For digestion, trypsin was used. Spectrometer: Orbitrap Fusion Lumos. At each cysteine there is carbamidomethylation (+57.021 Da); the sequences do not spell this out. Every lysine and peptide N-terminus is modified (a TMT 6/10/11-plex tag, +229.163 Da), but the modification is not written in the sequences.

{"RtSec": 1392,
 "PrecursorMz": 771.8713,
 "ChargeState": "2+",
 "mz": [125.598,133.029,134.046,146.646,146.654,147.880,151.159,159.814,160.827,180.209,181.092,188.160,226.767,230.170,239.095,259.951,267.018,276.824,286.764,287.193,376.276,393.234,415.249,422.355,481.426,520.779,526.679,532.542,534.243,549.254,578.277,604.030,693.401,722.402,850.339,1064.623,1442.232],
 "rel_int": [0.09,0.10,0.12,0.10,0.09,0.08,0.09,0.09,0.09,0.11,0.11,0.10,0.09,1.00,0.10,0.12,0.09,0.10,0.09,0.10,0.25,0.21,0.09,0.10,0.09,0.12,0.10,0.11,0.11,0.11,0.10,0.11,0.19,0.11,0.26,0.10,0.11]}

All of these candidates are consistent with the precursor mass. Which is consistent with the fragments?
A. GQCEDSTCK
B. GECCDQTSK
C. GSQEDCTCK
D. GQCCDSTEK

D

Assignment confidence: very high, 99%
Annotation: 230.170 (tag ion), 850.339 (b(5)), 376.276 (y(1)), 693.401 (y(4)), 287.193 (b(1)), 415.249 (b(2))